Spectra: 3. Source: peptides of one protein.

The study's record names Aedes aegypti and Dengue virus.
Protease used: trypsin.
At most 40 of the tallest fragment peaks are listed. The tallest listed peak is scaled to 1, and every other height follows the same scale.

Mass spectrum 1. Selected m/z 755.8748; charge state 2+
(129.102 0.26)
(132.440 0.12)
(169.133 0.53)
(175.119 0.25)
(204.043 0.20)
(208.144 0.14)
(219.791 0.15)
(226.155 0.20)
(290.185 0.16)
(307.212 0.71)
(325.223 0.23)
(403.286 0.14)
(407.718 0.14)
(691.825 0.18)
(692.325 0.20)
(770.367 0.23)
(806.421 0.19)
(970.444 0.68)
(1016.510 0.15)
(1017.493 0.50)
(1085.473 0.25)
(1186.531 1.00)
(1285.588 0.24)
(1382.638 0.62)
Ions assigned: {"y1": 175.119, "b2-18": 208.144, "b2": 226.155, "b3-18": 307.212, "b3": 325.223, "y12^2": 691.825, "y12^2+i": 692.325, "y6": 770.367, "y8": 970.444, "y9": 1085.473, "y10": 1186.531, "y11": 1285.588, "y12": 1382.638}
Candidate peptides:
#1 KPVTDAENC(cam)HLAR | 99%

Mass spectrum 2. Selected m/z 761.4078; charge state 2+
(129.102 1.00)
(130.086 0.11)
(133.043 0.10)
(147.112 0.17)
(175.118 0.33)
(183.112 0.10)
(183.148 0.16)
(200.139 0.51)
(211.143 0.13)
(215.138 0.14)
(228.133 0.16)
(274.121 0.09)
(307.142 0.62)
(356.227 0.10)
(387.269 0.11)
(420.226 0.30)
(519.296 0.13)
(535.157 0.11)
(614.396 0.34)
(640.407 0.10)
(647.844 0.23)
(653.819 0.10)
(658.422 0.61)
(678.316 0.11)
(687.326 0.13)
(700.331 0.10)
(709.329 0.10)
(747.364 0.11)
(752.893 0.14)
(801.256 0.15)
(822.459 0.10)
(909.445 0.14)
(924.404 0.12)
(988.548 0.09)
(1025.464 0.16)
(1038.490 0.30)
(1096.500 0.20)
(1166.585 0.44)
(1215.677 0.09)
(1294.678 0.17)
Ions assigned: {"y1-18": 129.102, "y1-17": 130.086, "imm. C(cam)": 133.043, "y1": 147.112, "a2": 200.139, "b2": 228.133, "internal LC(cam)": 274.121, "y2": 307.142, "b3": 356.227, "y3": 420.226, "y4": 519.296, "y10^2": 647.844, "precursor-17^2": 752.893, "y7": 909.445, "y8": 1038.490, "y9": 1166.585, "b10": 1215.677, "y10": 1294.678}
Candidate peptides:
#1 NLKKENFEVLC(cam)K | 99%

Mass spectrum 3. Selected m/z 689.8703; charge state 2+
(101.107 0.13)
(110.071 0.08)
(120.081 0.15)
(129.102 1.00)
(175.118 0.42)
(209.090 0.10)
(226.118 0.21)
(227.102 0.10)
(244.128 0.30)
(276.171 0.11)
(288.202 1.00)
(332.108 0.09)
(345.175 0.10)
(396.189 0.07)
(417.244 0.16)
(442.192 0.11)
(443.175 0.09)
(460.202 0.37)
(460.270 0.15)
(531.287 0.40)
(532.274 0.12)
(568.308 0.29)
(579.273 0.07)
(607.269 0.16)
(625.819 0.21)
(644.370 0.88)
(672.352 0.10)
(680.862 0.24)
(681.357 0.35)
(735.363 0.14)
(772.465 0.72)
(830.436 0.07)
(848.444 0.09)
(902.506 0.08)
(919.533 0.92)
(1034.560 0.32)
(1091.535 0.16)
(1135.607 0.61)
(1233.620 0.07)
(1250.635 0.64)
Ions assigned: {"a1": 101.107, "imm. F": 120.081, "y1": 175.118, "b2-18": 226.118, "b2-17": 227.102, "b2": 244.128, "internal FK": 276.171, "y2": 288.202, "internal DTD": 332.108, "b3": 345.175, "y3": 417.244, "b4-18": 442.192, "b4-17": 443.175, "b4": 460.202, "y7^2": 460.270, "y4": 531.287, "y9^2": 568.308, "a5": 579.273, "b5": 607.269, "y10^2": 625.819, "y5": 644.370, "precursor-18^2": 680.862, "precursor-17^2": 681.357, "b6": 735.363, "y6": 772.465, "b7-18": 830.436, "b7": 848.444, "y7-17": 902.506, "y7": 919.533, "y8": 1034.560, "b9": 1091.535, "y9": 1135.607, "y10": 1250.635}
Candidate peptides:
#1 KDTDFKLNELR | 99%

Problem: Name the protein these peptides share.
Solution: Serotransferrin (TF, Q29443, Bos taurus).

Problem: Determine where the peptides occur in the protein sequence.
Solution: KDTDFKLNELR (121-131), NLKKENFEVLCK (579-590), KPVTDAENCHLAR (595-607).

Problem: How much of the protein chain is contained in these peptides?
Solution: Covered residues: 36/704 (5%).